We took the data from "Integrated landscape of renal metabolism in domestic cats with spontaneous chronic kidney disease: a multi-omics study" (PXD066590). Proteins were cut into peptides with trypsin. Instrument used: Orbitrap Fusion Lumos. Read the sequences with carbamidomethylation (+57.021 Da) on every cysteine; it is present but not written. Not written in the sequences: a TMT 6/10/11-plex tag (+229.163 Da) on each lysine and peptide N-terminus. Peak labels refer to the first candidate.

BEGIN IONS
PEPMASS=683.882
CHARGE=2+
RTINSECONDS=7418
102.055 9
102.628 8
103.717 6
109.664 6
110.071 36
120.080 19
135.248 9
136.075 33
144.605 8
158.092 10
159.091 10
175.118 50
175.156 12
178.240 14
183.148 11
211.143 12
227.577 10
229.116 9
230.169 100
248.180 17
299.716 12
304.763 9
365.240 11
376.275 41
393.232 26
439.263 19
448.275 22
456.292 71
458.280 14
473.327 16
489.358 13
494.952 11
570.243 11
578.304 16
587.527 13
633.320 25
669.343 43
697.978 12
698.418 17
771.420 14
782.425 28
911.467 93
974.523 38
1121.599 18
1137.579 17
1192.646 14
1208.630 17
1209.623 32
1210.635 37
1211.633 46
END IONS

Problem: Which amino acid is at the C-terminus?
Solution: R, that is, arginine.

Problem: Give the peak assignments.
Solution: 175.118 y1, 456.292 y4, 698.418 y6, 974.523 y8, 393.232 b1, 669.343 b3, 782.425 b4, 911.467 b5, 1121.599 b7, 1192.646 b8, 158.092 y1-NH3, 439.263 y4-NH3, 365.240 a1, 183.148 PL-CO internal, 211.143 PL internal, 102.055 Imm-E, 120.080 Imm-F, 136.075 Imm-Y, 230.169 whole tag

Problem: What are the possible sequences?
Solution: {"YFELEPLAR": 0.99}

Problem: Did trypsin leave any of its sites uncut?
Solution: There are none.

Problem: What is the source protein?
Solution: ARF like GTPase 15 (ARL15, A0ABI7XPP4), residues 212 to 220.

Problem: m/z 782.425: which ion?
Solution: At m/z 782.425 the ion is b4, which denotes the first 4 residues (YFEL), charge 1+.